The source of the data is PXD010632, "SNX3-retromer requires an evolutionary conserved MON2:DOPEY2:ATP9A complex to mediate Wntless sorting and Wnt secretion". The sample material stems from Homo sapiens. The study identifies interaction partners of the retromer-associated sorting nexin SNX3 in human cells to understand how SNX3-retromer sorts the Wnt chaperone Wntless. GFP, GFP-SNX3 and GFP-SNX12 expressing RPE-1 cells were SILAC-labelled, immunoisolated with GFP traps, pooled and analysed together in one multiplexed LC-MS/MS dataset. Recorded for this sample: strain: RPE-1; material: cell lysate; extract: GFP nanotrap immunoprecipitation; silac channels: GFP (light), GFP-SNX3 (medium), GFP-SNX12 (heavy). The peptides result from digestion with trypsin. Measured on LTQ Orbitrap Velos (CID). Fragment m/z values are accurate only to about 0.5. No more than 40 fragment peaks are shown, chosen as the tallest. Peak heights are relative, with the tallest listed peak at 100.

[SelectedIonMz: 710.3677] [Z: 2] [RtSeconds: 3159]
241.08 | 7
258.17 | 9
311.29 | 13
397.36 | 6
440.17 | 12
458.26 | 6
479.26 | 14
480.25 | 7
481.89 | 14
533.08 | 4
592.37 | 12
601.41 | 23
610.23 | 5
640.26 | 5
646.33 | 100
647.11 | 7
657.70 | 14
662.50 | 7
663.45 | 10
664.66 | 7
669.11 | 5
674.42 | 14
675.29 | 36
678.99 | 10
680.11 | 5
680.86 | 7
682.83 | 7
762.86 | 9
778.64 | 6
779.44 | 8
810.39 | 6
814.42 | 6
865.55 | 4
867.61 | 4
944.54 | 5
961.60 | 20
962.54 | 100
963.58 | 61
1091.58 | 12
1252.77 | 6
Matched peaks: y4 at 479.26, y5 +I at 592.37, y6 +A at 663.45, y8 +SD at 865.55, y9 +P at 962.54, y9²⁺ at 481.89, y10 +E at 1091.58, y11²⁺ +Q at 610.23, y12²⁺ +A at 646.33, b4 at 458.26, y9-H2O at 944.54, y11-H2O²⁺ at 601.41, b4-H2O at 440.17, b8-H2O at 810.39, y9 iso1 at 963.58
Top candidate: EAQEPSDAITQVK(+4)
Confidence in the match: almost certain
Share of listed intensity explained: 63% | Protein match: Brefeldin A-inhibited guanine nucleotide-exchange protein 3 (ARFGEF3, Q5TH69) | Position in protein: 955-967 | Organism: Homo sapiens | Measured neutral mass: 1418.721 Da